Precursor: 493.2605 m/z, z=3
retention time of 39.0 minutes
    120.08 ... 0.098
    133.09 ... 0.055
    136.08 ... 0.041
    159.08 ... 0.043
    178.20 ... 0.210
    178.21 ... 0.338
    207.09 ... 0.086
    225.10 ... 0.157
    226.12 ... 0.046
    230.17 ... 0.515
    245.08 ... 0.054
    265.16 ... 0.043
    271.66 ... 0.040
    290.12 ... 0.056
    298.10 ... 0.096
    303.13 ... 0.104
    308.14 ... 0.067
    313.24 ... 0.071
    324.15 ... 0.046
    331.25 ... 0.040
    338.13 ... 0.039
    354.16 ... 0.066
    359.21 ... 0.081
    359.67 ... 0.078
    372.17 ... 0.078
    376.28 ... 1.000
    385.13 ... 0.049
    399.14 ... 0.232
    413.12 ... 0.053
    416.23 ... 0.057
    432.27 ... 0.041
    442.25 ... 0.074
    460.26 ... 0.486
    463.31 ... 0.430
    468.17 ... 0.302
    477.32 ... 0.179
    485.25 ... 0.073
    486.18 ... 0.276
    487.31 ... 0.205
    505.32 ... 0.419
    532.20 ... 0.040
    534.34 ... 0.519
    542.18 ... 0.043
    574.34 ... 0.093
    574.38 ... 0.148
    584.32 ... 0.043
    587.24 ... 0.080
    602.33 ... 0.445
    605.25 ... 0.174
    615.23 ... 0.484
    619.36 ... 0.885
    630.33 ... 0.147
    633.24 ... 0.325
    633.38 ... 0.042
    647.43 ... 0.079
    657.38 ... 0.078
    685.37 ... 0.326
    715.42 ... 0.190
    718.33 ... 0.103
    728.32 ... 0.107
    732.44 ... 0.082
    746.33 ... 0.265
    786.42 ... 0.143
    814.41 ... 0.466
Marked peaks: 376.28 = y_1, 505.32 = y_2, 619.36 = y_3, 732.44 = y_4, 399.14 = b_3, 486.18 = b_4, 633.24 = b_5, 746.33 = b_6, 487.31 = y_2-H2O, 602.33 = y_3-NH3, 715.42 = y_4-NH3, 468.17 = b_4-H2O, 615.23 = b_5-H2O, 728.32 = b_6-H2O, 605.25 = a_5, 718.33 = a_6, 207.09 = HS-H2O internal, 225.10 = HS internal, 298.10 = C[Carbamidomethyl]H internal, 354.16 = HSF-H2O internal, 372.17 = HSF internal, 385.13 = C[Carbamidomethyl]HS internal, 485.25 = HSFI internal, 532.20 = C[Carbamidomethyl]HSF internal, 120.08 = imm(F), 230.17 = tag ion
ID: TC[Carbamidomethyl]HSFIINEK[TMT6plex]
Confidence: 99%
Modifications: carbamidomethylation on C2 and a TMT 6/10/11-plex tag on K10
Formula: C62[13C]4H105N16[15N]O19S
Calculated mass: 1476.7598 Da
Precursor mass error: -0.1 ppm
Matched intensity: 58%
Bond coverage: 7 of 9
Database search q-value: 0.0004
Protein's organism: Mus musculus
Measured neutral mass: 1476.760 Da
Order taken from the database: T1-H3

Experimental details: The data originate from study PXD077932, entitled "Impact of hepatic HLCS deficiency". This one is from Mus musculus. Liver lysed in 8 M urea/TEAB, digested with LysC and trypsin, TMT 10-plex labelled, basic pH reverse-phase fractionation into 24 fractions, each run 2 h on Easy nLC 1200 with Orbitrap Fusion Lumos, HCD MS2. Experimental condition: run type: fraction series; material: liver; genotype: Hlcs floxed; time: 24 h fasted; tmt mix: eGFP-injected control and iCre-injected Hlcs liver knockout; fraction: 17. enzyme=trypsin. Which instrument and fragmentation? Orbitrap Fusion Lumos and HCD.